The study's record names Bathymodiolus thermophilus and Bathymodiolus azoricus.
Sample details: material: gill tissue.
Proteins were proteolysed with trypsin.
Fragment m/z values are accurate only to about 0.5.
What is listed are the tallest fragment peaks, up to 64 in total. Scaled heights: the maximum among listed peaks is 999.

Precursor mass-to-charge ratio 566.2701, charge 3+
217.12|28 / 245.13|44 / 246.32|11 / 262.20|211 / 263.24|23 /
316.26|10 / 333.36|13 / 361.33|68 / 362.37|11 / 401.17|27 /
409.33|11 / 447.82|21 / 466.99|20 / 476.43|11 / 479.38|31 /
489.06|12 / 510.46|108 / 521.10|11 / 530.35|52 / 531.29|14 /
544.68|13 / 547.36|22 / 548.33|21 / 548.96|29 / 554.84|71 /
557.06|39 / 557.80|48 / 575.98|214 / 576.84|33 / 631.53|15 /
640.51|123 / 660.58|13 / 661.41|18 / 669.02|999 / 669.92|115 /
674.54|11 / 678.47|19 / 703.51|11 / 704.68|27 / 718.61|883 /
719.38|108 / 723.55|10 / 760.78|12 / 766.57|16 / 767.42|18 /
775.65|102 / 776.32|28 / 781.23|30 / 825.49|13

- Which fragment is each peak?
  466.99: y8++
510.46: y9++ +S
575.98: y10++ +M
640.51: y11++ +E
669.02: y12++ +G
718.61: y13++ +V
775.65: y14++ +N
262.20: b2 +FN
361.33: b3 +V
547.36: b5 +GE
245.13: b2-NH3
530.35: b5-NH3
362.37: b3 M+1
531.29: b5-NH3 M+1

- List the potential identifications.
  FNVGEMSNDEALSKR
Confidence: 0.99

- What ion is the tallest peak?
  Assignment for m/z 669.02: y12++, i.e. the last 12 residues (GEMSNDEALSKR), charge 2+.

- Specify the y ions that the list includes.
  y8, y9, y10, y11, y12, y13 and y14.

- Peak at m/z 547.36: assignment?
  That's b5 at m/z 547.36, in other words the first 5 residues (FNVGE), charge 1+.

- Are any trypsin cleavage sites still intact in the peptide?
  Count: 1. Location: after K14.